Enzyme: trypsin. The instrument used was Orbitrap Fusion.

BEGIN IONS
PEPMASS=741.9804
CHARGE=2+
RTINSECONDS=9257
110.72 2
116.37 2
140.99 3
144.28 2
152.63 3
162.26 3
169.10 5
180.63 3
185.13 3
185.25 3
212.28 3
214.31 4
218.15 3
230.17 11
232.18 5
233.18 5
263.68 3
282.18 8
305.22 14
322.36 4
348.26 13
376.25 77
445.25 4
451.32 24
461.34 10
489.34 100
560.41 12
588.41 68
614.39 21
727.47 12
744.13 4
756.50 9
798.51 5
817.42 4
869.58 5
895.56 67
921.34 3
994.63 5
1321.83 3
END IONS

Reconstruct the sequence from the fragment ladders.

The 2+ precursor at m/z 741.9804 corresponds to a neutral mass of 1481.946 Da.

y fragments, read from the C-terminus, starting with one water and one proton (19.018):
y1 451.32: +432.30 = K(+304.21)
y2 614.39: +163.07 = Y
y3 727.47: +113.08 = L/I
y4 798.51: +71.04 = A
y5 895.56: +97.05 = P
y6 994.63: +99.07 = V
Last y -> MH+ (whole peptide): 488.32 = a gap that fits A + L/I, after taking off the terminal +304.21 (order open)

Start at 1.007 (a proton) and follow the b series from the N-terminus:
b1 376.25: +375.24 = A with the terminal +304.21
b2 489.34: +113.09 = L/I
b3 588.41: +99.07 = V
b5 756.50: +168.09 = a gap that fits A + P (order open)
b6 869.58: +113.08 = L/I
Delta mass, final b ion to full peptide (MH+ minus water): 595.36 = a gap that fits K(+304.21) + Y (order open)

Result: [TMTpro]-ALVPALYK[TMTpro], 1481.947 Da (calculated). The steps do not tell L from I, so the letters chosen there are not shown by the ladders.

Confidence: secure
Annotated peaks: PA internal (169.10), AL internal (185.13), PAL internal (282.18), tag ion (305.22), a1 (348.26), b1 (376.25), PALY internal (445.25), y1 (451.32), a2 (461.34), b2 (489.34), a3 (560.41), b3 (588.41), y2 (614.39), y3 (727.47), b5 (756.50), y4 (798.51), b6 (869.58), y5 (895.56), y6 (994.63)